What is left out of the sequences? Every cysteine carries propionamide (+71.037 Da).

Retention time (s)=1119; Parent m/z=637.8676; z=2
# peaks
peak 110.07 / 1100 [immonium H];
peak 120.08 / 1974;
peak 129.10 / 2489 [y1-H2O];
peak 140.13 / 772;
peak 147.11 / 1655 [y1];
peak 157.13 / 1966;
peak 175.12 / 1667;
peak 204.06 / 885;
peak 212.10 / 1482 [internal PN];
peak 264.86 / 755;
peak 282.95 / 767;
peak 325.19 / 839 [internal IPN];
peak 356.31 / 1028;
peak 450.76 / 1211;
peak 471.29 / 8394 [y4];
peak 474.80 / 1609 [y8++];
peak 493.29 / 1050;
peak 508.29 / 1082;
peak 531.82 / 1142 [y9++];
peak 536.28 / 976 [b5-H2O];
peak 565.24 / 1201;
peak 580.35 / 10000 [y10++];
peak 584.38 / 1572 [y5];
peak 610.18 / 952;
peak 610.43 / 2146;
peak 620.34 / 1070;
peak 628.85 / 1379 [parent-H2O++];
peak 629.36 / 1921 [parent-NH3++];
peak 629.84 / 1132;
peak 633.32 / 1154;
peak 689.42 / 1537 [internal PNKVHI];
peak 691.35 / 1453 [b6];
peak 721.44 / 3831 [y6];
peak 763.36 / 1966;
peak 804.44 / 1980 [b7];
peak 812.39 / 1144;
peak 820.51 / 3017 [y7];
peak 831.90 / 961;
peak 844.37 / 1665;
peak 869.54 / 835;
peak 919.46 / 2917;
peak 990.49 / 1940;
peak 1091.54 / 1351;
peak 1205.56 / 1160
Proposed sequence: DPNKVHIPNIK
Confidence in the match: 99%
Modifications: none; Chemical formula: C57H95N17O16; Monoisotopic mass: 1273.7143 Da; Mass error: +5.0 ppm; Cleavages seen: 8 of 10; Observed mass: 1273.721 Da

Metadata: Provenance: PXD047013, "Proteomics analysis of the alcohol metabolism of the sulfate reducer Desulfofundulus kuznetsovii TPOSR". Sample from Desulfofundulus sp. TPOSR. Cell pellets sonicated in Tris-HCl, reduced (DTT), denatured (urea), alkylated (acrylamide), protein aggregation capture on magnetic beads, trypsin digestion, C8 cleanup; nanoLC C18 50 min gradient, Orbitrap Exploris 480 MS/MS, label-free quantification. Conditions of this sample: strain: TPOSR (DSM 110707); genome: GCF_011393055.1; material: cells; treatment: lactate (20 mM) as electron donor; time: mid-exponential phase. Enzymatic digestion was performed using trypsin. MS2 spectra: HCD, acquired on Orbitrap Exploris 480.